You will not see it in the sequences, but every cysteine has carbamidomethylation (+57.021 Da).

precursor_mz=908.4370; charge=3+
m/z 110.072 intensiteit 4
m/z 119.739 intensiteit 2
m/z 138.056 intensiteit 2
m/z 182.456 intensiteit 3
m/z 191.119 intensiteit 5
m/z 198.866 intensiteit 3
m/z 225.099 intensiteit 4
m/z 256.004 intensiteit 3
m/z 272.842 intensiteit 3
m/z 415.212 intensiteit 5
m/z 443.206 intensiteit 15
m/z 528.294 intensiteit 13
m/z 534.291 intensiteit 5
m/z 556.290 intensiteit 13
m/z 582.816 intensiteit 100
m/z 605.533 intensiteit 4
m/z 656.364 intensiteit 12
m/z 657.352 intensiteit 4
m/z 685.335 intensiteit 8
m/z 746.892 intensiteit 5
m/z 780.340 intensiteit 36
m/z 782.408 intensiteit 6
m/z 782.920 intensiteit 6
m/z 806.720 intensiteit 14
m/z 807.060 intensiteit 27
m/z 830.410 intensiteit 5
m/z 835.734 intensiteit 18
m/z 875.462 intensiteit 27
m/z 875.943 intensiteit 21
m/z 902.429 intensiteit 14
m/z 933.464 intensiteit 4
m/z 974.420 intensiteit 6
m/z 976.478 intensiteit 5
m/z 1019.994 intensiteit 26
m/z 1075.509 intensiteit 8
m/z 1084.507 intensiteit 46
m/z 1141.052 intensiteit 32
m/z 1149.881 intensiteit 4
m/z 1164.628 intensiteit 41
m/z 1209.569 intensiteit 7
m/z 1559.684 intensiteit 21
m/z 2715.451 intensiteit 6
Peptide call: AFSHLESSDGEAGRDPPAKDVMPGPR - fairly high, 90%
Modifications: none
Matched intensity: 84%
Bond coverage: 12 of 25
Neutral mass: 2722.289 Da
Identified fragments:
110.072,imm H
191.119,a2
225.099,int(SH)
415.212,a4
443.206,b4
528.294,a5
534.291,y10++
556.290,b5
582.816,y11++
656.364,y6
685.335,b6
746.892,y14++
780.340,b15++
782.408,y15++
806.720,y23+++
807.060,y23+++ isotope
835.734,y24+++
902.429,p-H2O+++
974.420,b9
976.478,y19++
1019.994,y20++
1075.509,b21-NH3++
1084.507,y21++
1141.052,y22++
1164.628,y11
1209.569,y23++
1559.684,b15

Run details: Taxonomy: Homo sapiens. Precursor fragmentation: HCD.